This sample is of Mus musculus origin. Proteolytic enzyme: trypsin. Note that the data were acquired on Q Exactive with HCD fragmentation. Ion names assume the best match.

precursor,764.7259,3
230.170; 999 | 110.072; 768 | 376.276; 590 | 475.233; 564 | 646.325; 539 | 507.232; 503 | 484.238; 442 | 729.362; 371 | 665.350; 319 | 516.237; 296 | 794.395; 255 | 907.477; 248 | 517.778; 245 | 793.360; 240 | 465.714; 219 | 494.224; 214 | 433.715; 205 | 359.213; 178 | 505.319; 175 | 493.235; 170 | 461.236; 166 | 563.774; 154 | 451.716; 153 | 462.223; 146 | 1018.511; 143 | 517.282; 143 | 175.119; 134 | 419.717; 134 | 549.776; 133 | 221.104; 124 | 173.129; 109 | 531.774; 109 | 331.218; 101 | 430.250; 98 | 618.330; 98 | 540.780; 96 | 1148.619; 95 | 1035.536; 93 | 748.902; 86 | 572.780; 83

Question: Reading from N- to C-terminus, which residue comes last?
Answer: It is lysine (K).

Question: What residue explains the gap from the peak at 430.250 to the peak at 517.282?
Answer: The gap equals 87.032 and corresponds to serine (S), which has a residue mass of 87.032.

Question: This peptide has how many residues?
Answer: It contains 15 residues.

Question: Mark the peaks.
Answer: y1 at 376.276, y2 at 505.319, y3 at 665.350, y4 at 794.395, y5 at 907.477, y6 at 1035.536, y7 at 1148.619, b1 at 359.213, b2 at 430.250, b3 at 517.282, b4 at 646.325, b5 at 793.360, b6²⁺ at 465.714, b7²⁺ at 516.237, b8²⁺ at 572.780, y6-NH3 at 1018.511, b5-CH4SO at 729.362, b7-H2O²⁺ at 507.232, b8-H2O²⁺ at 563.774, a1 at 331.218, a4 at 618.330, Imm-H at 110.072, whole tag at 230.170

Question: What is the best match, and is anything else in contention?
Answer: (+229.16)-EASEM(+15.99)HTLLQLEC(+57.02)EK(+229.16) - 0.99

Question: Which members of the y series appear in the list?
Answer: y1, y2, y3, y4, y5, y6 and y7.

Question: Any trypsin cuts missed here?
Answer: Count: 0.

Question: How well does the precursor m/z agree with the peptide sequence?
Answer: Theory gives m/z 764.7254; the error is then +0.7 ppm.

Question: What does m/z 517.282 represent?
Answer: m/z 517.282 is assigned as b3, that is, the first 3 residues (EAS), charge 1+.